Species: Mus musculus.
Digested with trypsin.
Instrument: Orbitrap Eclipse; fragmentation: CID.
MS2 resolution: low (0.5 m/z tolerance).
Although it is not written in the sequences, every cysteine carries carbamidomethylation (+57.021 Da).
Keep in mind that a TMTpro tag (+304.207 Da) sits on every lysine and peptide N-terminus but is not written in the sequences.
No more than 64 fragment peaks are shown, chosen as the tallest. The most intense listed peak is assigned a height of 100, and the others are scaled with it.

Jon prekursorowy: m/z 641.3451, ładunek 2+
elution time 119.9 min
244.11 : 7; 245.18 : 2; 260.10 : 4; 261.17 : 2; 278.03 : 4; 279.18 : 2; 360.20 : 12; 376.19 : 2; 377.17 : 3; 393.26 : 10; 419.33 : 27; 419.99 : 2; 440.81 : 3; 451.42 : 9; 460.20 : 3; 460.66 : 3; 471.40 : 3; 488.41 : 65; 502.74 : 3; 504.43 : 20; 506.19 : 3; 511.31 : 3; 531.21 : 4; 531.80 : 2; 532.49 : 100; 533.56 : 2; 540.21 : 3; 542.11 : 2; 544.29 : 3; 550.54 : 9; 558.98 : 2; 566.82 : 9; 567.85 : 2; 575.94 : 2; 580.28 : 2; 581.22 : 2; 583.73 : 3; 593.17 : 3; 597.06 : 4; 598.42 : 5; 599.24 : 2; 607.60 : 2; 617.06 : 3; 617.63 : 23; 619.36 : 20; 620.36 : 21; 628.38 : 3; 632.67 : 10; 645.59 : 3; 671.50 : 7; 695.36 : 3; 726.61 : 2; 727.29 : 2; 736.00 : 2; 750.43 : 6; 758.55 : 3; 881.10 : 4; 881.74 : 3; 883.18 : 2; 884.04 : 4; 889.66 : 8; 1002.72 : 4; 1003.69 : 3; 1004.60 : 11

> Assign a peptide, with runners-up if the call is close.
NIIPFDQM
Certainty: firm

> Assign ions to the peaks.
b2	532.49
b1	419.33
a3	617.63
y5-NH3	620.36
y5-H2O	619.36
a2	504.43
b6	1004.60
y3	393.26
precursor-H2O 2+	632.67
b5	889.66
y6	750.43
y4	540.21
b3-NH3	628.38
b3	645.59
y3-NH3	376.19
b2 M+1	533.56

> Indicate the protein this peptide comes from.
ATP synthase peripheral stalk subunit d, mitochondrial (Atp5pd, Q9DCX2), residues 124 to 131.

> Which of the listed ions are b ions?
b1, b2, b3, b5 and b6.